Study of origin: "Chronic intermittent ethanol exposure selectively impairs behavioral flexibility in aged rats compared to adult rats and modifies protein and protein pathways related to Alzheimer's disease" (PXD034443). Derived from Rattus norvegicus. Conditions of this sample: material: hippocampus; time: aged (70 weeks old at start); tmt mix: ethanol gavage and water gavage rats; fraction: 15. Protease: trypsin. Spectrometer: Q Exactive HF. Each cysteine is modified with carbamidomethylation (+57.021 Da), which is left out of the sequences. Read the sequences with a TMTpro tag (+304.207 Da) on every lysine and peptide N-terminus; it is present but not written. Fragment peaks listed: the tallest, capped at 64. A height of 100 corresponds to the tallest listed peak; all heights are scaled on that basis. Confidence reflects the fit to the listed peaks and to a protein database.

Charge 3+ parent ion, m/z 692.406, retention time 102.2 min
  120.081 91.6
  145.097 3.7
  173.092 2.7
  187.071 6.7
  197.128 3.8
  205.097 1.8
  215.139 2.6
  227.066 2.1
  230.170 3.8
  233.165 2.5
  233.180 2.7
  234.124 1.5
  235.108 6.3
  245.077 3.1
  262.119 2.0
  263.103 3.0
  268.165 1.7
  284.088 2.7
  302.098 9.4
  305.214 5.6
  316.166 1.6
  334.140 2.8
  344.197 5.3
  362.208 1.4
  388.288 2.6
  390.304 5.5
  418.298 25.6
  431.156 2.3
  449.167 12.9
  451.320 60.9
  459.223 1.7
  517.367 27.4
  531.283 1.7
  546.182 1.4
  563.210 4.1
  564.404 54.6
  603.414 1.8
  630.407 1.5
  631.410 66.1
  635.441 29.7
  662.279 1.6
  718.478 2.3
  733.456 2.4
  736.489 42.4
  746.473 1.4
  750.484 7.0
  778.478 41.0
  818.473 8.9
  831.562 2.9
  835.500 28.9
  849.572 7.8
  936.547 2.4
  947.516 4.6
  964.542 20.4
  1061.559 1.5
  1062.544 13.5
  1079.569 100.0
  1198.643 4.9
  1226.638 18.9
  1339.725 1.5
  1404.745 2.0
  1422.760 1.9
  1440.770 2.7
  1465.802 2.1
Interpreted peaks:
b7: 1079.569
imm F: 120.081
b3: 631.410
y1: 451.320
y2: 564.404
y4: 736.489
b4: 778.478
y3: 635.441
b5: 835.500
b2: 517.367
b1: 418.298
b6: 964.542
b8: 1226.638
b7-NH3: 1062.544
internal FGED: 449.167
internal GED: 302.098
b5-NH3: 818.473
y5: 849.572
a4: 750.484
internal GE: 187.071
internal DF-CO: 235.108
whole tag: 305.214
a1: 390.304
internal FLT-H2O: 344.197
a8: 1198.643
b6-NH3: 947.516
internal LT-H2O: 197.128
internal TA-CO: 145.097
internal ED: 245.077
internal DF: 263.103
y5-H2O: 831.562
internal FGE: 334.140
internal TA: 173.092
b10: 1440.770
internal GED-H2O: 284.088
internal LT: 215.139
a6: 936.547
y4-H2O: 718.478
internal ED-H2O: 227.066
internal NF: 262.119
b10-H2O: 1422.760
internal FG: 205.097
a3: 603.414
b9: 1339.725
internal NF-CO: 234.124
b7-H2O: 1061.559
internal FLT: 362.208
Best candidate: IVNFGEDFLTALK
Chance of being right: 99%
Other candidates: -
Modifications: only the fixed ones | Calculated monoisotopic mass: 2074.1960 Da | Cleavages seen: 12 of 12 | Termini: one end was not made by the enzyme | Order not fixed by the main ion series: none